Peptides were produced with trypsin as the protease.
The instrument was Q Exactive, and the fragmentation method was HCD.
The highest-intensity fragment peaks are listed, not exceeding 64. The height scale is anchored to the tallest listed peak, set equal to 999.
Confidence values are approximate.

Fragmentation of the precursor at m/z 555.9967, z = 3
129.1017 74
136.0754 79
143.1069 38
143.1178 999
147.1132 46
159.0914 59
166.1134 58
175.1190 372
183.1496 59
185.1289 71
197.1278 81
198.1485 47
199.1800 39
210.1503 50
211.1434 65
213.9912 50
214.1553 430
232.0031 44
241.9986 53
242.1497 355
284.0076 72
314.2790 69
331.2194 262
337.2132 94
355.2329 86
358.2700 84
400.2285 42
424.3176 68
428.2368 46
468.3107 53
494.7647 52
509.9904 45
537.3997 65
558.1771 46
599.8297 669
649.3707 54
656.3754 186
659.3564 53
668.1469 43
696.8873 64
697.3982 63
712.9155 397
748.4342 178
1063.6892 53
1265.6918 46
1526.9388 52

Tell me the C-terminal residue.
Arginine (R).

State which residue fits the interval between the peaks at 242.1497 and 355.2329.
gap=113.0832; residue=leucine or isoleucine (L/I); residue mass=113.0841

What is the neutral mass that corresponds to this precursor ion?
1664.968 Da [(m/z − 1.00728) × 3].

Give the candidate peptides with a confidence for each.
(cam)-IALLPLLQAETDRR
Probability: 85%

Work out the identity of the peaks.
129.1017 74 unassigned
136.0754 79 unassigned
143.1069 38 unassigned
143.1178 999 a1
147.1132 46 unassigned
159.0914 59 unassigned
166.1134 58 y2^2+
175.1190 372 y1
183.1496 59 internal LP-28
185.1289 71 internal AL
197.1278 81 unassigned
198.1485 47 unassigned
199.1800 39 unassigned
210.1503 50 unassigned
211.1434 65 internal LP
213.9912 50 unassigned
214.1553 430 a2
232.0031 44 unassigned
241.9986 53 unassigned
242.1497 355 b2
284.0076 72 unassigned
314.2790 69 unassigned
331.2194 262 y2
337.2132 94 unassigned
355.2329 86 b3
358.2700 84 unassigned
400.2285 42 unassigned
424.3176 68 unassigned
428.2368 46 y3-18
468.3107 53 unassigned
494.7647 52 y8^2+
509.9904 45 unassigned
537.3997 65 unassigned
558.1771 46 unassigned
599.8297 669 y10^2+
649.3707 54 unassigned
656.3754 186 y11^2+
659.3564 53 unassigned
668.1469 43 unassigned
696.8873 64 unassigned
697.3982 63 unassigned
712.9155 397 y12^2+
748.4342 178 y13^2+
1063.6892 53 unassigned
1265.6918 46 unassigned
1526.9388 52 unassigned